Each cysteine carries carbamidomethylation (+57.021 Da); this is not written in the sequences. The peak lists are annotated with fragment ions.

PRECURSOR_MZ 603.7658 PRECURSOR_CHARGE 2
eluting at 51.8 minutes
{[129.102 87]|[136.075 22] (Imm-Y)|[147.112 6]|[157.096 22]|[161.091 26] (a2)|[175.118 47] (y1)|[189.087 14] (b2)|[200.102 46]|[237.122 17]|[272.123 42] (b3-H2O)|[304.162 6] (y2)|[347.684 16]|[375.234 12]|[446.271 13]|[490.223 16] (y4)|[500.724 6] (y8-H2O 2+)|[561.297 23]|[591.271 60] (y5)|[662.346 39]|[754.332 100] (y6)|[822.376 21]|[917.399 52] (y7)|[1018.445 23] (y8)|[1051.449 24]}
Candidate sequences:
  TSTYYTGEER, probability 99%
Chemical formula: C51H75N13O21
Mass error: -2.5 ppm
Share of listed intensity explained: 56%
Backbone bonds with an ion: 7 of 9
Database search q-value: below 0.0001
Protein match: Alpha-ketoglutarate permease (pcaT, Q88N38)
Protein positions: 2-11
Neutral mass: 1205.517 Da
Residues the ladder does not order: T1-S2, G7-E8

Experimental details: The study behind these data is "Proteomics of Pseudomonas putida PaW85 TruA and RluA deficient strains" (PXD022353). Organism(s): Pseudomonas putida KT2440. Proteins were digested with trypsin. MS/MS acquired on LTQ Orbitrap XL.